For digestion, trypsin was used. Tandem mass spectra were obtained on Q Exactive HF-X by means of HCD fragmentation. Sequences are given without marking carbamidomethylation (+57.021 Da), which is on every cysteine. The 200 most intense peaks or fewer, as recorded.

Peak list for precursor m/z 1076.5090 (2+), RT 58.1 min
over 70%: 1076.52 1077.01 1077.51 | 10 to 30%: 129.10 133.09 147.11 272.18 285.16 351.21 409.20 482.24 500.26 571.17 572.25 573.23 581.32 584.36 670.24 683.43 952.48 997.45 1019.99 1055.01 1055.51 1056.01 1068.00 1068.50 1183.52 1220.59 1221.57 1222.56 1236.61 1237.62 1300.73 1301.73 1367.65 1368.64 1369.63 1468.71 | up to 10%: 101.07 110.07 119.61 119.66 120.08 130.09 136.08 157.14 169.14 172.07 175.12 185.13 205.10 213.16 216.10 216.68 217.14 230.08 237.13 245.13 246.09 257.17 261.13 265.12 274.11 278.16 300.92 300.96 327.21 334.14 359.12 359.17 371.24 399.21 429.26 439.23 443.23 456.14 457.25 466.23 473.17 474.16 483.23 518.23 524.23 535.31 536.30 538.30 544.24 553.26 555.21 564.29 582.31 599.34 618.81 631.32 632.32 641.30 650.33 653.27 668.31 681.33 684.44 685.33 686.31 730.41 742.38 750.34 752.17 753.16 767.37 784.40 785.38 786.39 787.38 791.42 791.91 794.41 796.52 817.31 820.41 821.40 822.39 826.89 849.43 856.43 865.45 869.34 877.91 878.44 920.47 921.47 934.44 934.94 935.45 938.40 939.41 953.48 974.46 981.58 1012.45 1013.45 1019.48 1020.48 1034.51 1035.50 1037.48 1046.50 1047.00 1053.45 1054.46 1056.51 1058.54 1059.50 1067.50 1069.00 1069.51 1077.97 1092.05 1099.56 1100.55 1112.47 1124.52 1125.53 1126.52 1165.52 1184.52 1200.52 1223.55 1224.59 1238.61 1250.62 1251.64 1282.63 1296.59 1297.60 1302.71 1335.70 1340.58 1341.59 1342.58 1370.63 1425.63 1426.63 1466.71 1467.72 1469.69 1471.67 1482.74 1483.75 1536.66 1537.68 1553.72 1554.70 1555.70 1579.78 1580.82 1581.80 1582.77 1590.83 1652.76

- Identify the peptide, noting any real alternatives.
  [Carbamyl]-AGINTVQELADKSEEDMMK - 85%

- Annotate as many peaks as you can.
  101.07: Q immonium, 129.10: y1-H2O, 130.09: y1-NH3, 147.11: y1, 172.07: b2, 257.17: a3, 261.13: y2-NH3, 278.16: y2, 285.16: b3, 399.21: b4, 409.20: y3, 443.23: internal NTVQ, 482.24: b5-H2O, 483.23: b5-NH3, 500.26: b5, 524.23: y4, 581.32: b6-H2O, 653.27: y5, 826.89: y14++, 856.43: b8, 869.34: y7, 934.44: y16++, 934.94: y16++ isotope, 935.45: y16++ 2nd isotope, 952.48: b9-NH3, 997.45: y8, 1019.48: y18++, 1067.50: p-H2O++, 1068.00: p-NH3++, 1068.50: p-NH3++ isotope, 1069.00: p-NH3++ 2nd isotope, 1069.51: p-NH3++ 3rd isotope, 1112.47: y9, 1165.52: y10-H2O, 1183.52: y10, 1296.59: y11, 1297.60: y11 isotope, 1425.63: y12, 1426.63: y12 isotope, 1482.74: b14-NH3, 1483.75: b14-NH3 isotope, 1536.66: y13-NH3, 1537.68: y13-NH3 isotope, 1553.72: y13, 1652.76: y14

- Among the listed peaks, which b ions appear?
  b2, b3, b4, b5 and b8.

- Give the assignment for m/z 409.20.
  m/z 409.20 is assigned as y3, that is, the last 3 residues (MMK), charge 1+.